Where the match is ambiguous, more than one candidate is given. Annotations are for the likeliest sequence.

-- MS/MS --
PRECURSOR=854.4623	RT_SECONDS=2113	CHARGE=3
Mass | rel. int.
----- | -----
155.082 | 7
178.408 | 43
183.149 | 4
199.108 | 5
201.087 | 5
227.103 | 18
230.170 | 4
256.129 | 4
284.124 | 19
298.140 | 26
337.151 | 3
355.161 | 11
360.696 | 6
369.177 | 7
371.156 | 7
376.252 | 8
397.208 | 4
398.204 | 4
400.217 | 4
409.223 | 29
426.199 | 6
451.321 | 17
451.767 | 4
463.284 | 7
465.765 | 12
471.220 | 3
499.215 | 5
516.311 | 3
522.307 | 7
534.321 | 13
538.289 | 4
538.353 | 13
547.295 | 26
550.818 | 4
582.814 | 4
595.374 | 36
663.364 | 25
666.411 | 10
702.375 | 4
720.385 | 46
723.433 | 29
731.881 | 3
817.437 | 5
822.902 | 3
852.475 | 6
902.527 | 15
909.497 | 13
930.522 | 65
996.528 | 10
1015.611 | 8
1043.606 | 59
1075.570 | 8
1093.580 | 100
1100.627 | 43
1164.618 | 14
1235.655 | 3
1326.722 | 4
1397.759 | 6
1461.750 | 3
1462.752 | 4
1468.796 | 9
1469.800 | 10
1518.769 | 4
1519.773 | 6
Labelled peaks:
1093.580	y9
930.522	b7
1043.606	b8
720.385	b5
1100.627	b9
595.374	y3
723.433	y5
547.295	y9++
298.140	int PEA
663.364	b4
284.124	int EGP
227.103	int PE
451.321	y1
902.527	a7
1164.618	y10
909.497	y7
538.353	y2
534.321	b3
355.161	int AEGP
1469.800	b13 iso1
996.528	y8
666.411	y4
1468.796	b13
1075.570	y9-H2O
1015.611	a8
376.252	b1
371.156	int PSGE
369.177	int PEAA
155.082	int GP
463.284	b2
1397.759	b12
1519.773	y14 iso1
852.475	y6
199.108	int PE-CO
201.087	int AE
499.215	int PSGEGA
817.437	b6
538.289	y9-H2O++
256.129	int APS
582.814	y10++
1518.769	y14
1462.752	y13 iso1
397.208	int EGPL
1326.722	b11
702.375	b5-H2O
516.311	b3-H2O
1461.750	y13
1235.655	y11
Likeliest peptide: (+304.21)-ASAEGPLLGPEAAPSGEGAGSK(+304.21)
Confidence in the match: 99%
Modified residues: a TMTpro tag on the N-terminus and a TMTpro tag on K22; Chemical formula: C98[13C]14H183N25[15N]4O38; Calculated monoisotopic mass: 2560.3630 Da; Intensity explained: 85%; Bonds covered: 20 of 21; Organism: Homo sapiens

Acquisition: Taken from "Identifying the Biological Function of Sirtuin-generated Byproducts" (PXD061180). Material from Homo sapiens was analysed. Recorded for this sample: strain: HCT116; material: cell lysate; extract: soluble fraction after 48-58 °C heat gradient; multiplexed treatments: water control, O-acetyl-ADP-ribose, ADP-ribose, nicotinamide, NAD, AMP (1 mM each). The proteins had been digested by trypsin. Which instrument and fragmentation? Orbitrap Fusion Lumos and HCD.